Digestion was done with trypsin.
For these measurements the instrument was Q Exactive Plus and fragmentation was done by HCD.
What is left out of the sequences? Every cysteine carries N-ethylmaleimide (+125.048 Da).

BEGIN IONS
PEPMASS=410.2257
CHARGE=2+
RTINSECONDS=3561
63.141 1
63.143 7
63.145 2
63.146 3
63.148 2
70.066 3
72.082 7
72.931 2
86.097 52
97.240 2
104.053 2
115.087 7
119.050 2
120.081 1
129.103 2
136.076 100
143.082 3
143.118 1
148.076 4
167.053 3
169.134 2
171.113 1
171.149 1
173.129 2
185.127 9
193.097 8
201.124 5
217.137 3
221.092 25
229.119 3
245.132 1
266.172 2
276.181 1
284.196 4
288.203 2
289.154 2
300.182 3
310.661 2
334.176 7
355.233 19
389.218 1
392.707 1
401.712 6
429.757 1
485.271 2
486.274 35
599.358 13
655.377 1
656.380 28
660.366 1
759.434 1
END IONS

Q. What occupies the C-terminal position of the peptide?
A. R = arginine.

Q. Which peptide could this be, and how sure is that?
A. YGLMAVR[Label:13C(6)15N(4)]
Posterior probability: 99%

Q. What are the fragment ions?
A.
72.082,imm. V
86.097,imm. L/I
104.053,imm. M
136.076,imm. Y
143.118,internal-GL-28
171.113,internal-GL
185.127,y1
193.097,a2
217.137,internal-LM-28
221.092,b2
245.132,internal-LM
284.196,y2
300.182,y5^2
334.176,b3
355.233,y3
401.712,prec-17^2
486.274,y4
599.358,y5
656.380,y6

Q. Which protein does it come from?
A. T-complex protein 1 subunit theta (CCT8, Q7K3J0), residues 308 to 314.

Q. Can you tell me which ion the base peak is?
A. Assignment for m/z 136.076: imm. Y, i.e. the immonium ion of tyrosine.